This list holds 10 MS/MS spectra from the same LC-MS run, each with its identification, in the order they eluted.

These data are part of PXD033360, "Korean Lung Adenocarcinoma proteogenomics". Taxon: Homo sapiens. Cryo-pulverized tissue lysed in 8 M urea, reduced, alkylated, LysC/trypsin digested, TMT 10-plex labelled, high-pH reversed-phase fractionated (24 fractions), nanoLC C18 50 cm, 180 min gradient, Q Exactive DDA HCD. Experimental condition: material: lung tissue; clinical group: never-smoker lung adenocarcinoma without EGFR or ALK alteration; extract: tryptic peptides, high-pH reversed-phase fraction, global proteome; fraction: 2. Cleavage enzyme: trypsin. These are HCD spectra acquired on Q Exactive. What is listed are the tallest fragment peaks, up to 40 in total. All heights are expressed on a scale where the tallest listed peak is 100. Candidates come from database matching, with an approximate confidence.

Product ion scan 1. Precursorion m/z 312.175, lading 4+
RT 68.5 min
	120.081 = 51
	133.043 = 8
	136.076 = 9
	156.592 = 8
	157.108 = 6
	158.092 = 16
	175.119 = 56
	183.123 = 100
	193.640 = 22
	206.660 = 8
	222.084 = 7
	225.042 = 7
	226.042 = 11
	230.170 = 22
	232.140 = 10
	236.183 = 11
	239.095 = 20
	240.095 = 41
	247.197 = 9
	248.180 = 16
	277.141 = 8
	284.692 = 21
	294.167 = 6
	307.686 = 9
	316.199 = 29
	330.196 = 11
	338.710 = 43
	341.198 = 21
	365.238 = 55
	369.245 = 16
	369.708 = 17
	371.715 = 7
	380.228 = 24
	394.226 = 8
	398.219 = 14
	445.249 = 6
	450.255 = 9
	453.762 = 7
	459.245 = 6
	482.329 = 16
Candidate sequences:
1. [+229.1629]-RLC[+57.0215]QFHR: secure, 98%
Bond coverage: 5 of 6
Precursor neutral mass: 1244.671 Da
Peak identities: 120.081 is F immonium, 133.043 is C(cam) immonium, 156.592 is y2++, 157.108 is y1-H2O, 158.092 is y1-NH3, 175.119 is y1, 193.640 is b1++, 230.170 is cleaved tag, 294.167 is y2-H2O, 330.196 is b3++, 394.226 is b4++, 459.245 is y3, 482.329 is b2-NH3

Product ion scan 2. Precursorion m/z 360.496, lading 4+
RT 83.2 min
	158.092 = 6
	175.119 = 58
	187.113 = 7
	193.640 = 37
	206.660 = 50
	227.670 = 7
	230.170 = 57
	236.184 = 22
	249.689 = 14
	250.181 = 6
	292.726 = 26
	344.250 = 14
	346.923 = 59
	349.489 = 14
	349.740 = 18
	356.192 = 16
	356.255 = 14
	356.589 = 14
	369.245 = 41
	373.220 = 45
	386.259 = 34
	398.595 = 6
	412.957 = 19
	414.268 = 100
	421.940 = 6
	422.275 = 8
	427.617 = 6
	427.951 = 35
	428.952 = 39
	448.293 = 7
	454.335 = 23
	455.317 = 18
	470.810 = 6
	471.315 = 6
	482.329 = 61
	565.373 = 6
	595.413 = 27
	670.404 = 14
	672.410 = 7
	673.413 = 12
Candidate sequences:
1. [+229.1629]-RILPK[+229.1629]PTR: secure, 99%
Bond coverage: 5 of 7
Precursor neutral mass: 1437.955 Da
Peak identities: 158.092 is y1-NH3, 175.119 is y1, 187.113 is y3++, 193.640 is b1++, 230.170 is cleaved tag, 250.181 is b2++, 356.192 is y3-NH3, 356.255 is b5+++, 356.589 is b5+++ iso1, 373.220 is y3, 414.268 is y5++, 470.810 is y6++, 471.315 is y6++ iso1, 482.329 is b2-NH3, 595.413 is b3-NH3

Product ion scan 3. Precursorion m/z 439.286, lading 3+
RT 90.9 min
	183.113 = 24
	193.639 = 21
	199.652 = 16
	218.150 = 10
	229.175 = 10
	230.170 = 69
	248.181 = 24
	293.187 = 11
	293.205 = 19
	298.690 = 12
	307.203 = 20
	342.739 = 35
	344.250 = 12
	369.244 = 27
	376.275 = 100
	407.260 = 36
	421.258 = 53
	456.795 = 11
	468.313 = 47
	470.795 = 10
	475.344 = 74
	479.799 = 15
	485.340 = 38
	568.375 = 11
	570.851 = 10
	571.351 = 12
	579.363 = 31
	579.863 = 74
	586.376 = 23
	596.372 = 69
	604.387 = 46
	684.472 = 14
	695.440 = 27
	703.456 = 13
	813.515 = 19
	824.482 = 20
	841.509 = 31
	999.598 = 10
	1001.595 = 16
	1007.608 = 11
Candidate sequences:
1. [+229.1629]-RVQVEVK[+229.1629]: secure, 99%
Bond coverage: 6 of 6
Precursor neutral mass: 1314.836 Da
Peak identities: 193.639 is b1++, 230.170 is cleaved tag, 298.690 is b3-NH3++, 307.203 is b3++, 376.275 is y1, 421.258 is b5++, 456.795 is y6-H2O++, 468.313 is b2-NH3, 470.795 is b6++, 475.344 is y2, 485.340 is b2, 586.376 is y3-H2O, 596.372 is b3-NH3, 604.387 is y3, 695.440 is b4-NH3, 703.456 is y4, 813.515 is a5, 824.482 is b5-NH3, 841.509 is b5

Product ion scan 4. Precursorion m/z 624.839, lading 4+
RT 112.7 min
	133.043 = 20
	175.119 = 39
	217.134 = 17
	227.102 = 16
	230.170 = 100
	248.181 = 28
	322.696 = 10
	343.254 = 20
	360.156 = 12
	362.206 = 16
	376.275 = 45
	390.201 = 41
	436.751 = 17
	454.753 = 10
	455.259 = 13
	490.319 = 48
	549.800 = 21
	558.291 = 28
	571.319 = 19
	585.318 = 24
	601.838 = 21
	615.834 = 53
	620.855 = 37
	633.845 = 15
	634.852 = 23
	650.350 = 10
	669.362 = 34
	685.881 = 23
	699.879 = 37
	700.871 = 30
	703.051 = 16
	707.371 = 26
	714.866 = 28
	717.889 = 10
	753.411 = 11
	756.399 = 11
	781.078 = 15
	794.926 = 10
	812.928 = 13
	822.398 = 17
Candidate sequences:
1. [+229.1629]-C[+57.0215]PAPPRGPPAPAPEVEELARR: secure, 99%
Bond coverage: 11 of 20
Precursor neutral mass: 2495.327 Da
Peak identities: 133.043 is C(cam) immonium, 175.119 is y1, 227.102 is internal PE, 230.170 is cleaved tag, 322.696 is y5++, 362.206 is a1, 390.201 is b1, 436.751 is y7++, 454.753 is b6++, 549.800 is y9++, 558.291 is b3, 585.318 is y10++, 615.834 is b10++, 633.845 is y11++, 669.362 is y12++, 699.879 is b12++, 703.051 is y20+++, 717.889 is y13++, 756.399 is y6-NH3, 794.926 is y15++, 812.928 is b14++

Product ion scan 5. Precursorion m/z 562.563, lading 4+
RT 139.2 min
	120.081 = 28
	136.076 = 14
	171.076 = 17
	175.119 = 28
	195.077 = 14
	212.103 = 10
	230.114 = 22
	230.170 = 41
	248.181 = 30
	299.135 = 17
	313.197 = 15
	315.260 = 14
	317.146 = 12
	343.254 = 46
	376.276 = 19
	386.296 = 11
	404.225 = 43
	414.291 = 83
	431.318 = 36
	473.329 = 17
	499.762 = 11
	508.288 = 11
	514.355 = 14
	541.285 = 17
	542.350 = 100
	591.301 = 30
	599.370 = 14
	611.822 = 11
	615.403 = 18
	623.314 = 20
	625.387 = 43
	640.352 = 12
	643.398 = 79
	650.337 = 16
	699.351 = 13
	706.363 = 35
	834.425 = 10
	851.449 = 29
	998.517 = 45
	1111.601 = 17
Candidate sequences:
1. [+229.1629]-LAQTLSTQLFQM[+15.9949]VHTQR: probable, 90%
Bond coverage: 8 of 16
Precursor neutral mass: 2246.223 Da
Peak identities: 120.081 is F immonium, 175.119 is y1, 212.103 is internal QT-H2O, 230.114 is internal QT, 230.170 is cleaved tag, 299.135 is internal STQ-H2O, 315.260 is a1, 317.146 is internal STQ, 343.254 is b1, 386.296 is a2, 404.225 is y3, 414.291 is b2, 514.355 is a3, 541.285 is y4, 542.350 is b3, 615.403 is a4, 625.387 is b4-H2O, 640.352 is y5, 643.398 is b4, 851.449 is y7-CH4SO, 998.517 is y8-CH4SO, 1111.601 is y9-CH4SO

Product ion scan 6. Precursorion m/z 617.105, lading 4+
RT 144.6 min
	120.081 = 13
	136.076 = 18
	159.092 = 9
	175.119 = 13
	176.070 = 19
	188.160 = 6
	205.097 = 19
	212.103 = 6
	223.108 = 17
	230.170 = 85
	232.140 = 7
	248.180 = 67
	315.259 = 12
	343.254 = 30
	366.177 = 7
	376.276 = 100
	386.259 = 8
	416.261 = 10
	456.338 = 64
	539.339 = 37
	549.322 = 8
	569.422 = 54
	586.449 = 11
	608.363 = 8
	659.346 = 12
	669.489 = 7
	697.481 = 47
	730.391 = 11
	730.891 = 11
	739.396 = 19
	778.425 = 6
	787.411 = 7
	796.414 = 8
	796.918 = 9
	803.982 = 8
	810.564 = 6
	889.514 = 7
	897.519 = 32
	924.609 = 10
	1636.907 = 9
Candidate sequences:
1. [+229.1629]-LLLQINPERELGSM[+15.9949]SYK[+229.1629]: probable, 90%
Bond coverage: 8 of 16
Precursor neutral mass: 2464.391 Da
Peak identities: 136.076 is Y immonium, 212.103 is internal NP, 230.170 is cleaved tag, 315.259 is a1, 343.254 is b1, 376.276 is y1, 456.338 is b2, 539.339 is y2, 569.422 is b3, 608.363 is y3-H2O, 669.489 is a4, 697.481 is b4, 810.564 is b5, 924.609 is b6

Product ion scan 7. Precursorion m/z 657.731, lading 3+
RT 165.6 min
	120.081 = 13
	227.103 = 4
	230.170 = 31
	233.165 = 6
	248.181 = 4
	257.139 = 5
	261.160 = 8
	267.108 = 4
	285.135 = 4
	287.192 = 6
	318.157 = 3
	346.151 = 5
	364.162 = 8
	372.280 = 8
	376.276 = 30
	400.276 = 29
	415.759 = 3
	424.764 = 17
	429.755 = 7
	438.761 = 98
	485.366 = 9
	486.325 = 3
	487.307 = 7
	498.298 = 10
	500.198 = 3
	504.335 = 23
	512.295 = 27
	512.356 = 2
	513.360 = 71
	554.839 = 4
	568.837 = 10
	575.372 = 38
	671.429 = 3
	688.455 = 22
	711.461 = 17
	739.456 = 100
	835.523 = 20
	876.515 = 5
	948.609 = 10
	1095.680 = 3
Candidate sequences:
1. [+229.1629]-GLLPEHFLFLAQK[+229.1629]: secure, 99%
Bond coverage: 11 of 12
Precursor neutral mass: 1970.171 Da
Peak identities: 120.081 is F immonium, 227.103 is internal PE, 230.170 is cleaved tag, 233.165 is internal FL-CO, 257.139 is internal HF-CO, 261.160 is internal FL, 267.108 is internal EH, 285.135 is internal HF, 287.192 is b1, 346.151 is internal PEH-H2O, 364.162 is internal PEH, 372.280 is a2, 376.276 is y1, 400.276 is b2, 429.755 is b6-H2O++, 438.761 is b6++, 485.366 is a3, 486.325 is y2-H2O, 487.307 is y2-NH3, 504.335 is y2, 512.295 is b7++, 513.360 is b3, 568.837 is b8++, 575.372 is y3, 671.429 is y4-NH3, 688.455 is y4, 711.461 is a5, 739.456 is b5, 835.523 is y5, 876.515 is b6, 948.609 is y6, 1095.680 is y7

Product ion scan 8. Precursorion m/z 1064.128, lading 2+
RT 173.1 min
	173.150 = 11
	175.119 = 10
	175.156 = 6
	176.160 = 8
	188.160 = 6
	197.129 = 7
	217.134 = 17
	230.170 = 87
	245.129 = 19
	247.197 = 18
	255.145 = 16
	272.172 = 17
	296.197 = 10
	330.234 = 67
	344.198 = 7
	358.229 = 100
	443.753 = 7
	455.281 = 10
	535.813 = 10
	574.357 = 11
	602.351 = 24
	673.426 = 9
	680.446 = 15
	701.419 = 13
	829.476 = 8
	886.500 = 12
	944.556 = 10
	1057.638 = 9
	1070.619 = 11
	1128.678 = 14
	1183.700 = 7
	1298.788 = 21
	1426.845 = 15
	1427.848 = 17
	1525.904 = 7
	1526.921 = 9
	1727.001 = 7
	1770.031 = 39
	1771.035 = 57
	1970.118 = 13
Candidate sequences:
1. [+229.1629]-QPFVQGLALYTPVVLPR: secure, 99%
Bond coverage: 12 of 16
Precursor neutral mass: 2126.241 Da
Peak identities: 175.119 is y1, 197.129 is internal PV, 217.134 is internal PF-CO, 230.170 is cleaved tag, 245.129 is internal PF, 255.145 is y2-NH3, 272.172 is y2, 296.197 is internal PVV, 330.234 is a1, 344.198 is internal PFV, 358.229 is b1, 455.281 is b2, 574.357 is a3, 602.351 is b3, 673.426 is a4, 680.446 is y6, 701.419 is b4, 829.476 is b5, 886.500 is b6, 944.556 is y8, 1057.638 is y9, 1070.619 is b8, 1128.678 is y10, 1183.700 is b9, 1298.788 is y12, 1426.845 is y13, 1427.848 is y13 iso1, 1525.904 is y14, 1770.031 is y16, 1771.035 is y16 iso1

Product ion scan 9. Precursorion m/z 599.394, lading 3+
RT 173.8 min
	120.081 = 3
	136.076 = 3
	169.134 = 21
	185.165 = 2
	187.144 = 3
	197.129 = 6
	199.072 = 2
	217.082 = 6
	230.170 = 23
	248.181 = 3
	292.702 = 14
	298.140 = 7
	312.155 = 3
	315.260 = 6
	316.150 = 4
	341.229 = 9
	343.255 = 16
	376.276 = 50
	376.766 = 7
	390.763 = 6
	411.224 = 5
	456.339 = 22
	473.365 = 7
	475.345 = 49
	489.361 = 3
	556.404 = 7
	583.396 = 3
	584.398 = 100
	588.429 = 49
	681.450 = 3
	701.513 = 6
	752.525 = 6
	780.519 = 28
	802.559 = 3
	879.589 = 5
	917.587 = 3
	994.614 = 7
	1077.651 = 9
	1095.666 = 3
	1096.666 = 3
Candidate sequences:
1. [+229.1629]-LLQPVVDTILVK[+229.1629]: secure, 99%
Bond coverage: 11 of 11
Precursor neutral mass: 1795.160 Da
Peak identities: 169.134 is internal PV-CO, 197.129 is internal PV, 199.072 is internal DT-H2O, 217.082 is internal DT, 230.170 is cleaved tag, 298.140 is internal VDT-H2O, 315.260 is a1, 316.150 is internal VDT, 343.255 is b1, 376.276 is y1, 411.224 is internal PVVD, 456.339 is b2, 475.345 is y2, 556.404 is a3, 584.398 is b3, 588.429 is y3, 681.450 is b4, 701.513 is y4, 752.525 is a5, 780.519 is b5, 802.559 is y5, 879.589 is b6, 917.587 is y6, 994.614 is b7, 1077.651 is b8-H2O, 1095.666 is b8, 1096.666 is b8 iso1

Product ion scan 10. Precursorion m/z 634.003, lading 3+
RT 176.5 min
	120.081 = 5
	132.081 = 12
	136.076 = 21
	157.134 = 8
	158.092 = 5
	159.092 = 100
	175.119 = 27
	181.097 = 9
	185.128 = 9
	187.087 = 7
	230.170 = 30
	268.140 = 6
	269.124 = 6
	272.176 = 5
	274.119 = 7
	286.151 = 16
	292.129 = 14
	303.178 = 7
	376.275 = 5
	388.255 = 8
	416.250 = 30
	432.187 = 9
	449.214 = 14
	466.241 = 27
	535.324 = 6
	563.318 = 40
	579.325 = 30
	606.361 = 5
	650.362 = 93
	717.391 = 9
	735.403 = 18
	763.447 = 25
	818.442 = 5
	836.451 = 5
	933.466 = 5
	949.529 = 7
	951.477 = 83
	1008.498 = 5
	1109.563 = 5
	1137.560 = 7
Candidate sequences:
1. [+229.1629]-WFATTDWIAIYQR: secure, 99%
Bond coverage: 11 of 12
Precursor neutral mass: 1898.987 Da
Peak identities: 120.081 is F immonium, 136.076 is Y immonium, 157.134 is internal IA-CO, 158.092 is y1-NH3, 159.092 is W immonium, 175.119 is y1, 185.128 is internal IA, 230.170 is cleaved tag, 286.151 is y2-NH3, 292.129 is internal YQ, 303.178 is y2, 388.255 is a1, 416.250 is b1, 449.214 is y3-NH3, 466.241 is y3, 535.324 is a2, 563.318 is b2, 579.325 is y4, 606.361 is a3, 650.362 is y5, 717.391 is b4-H2O, 735.403 is b4, 763.447 is y6, 818.442 is b5-H2O, 836.451 is b5, 933.466 is b6-H2O, 949.529 is y7, 951.477 is b6, 1109.563 is a7, 1137.560 is b7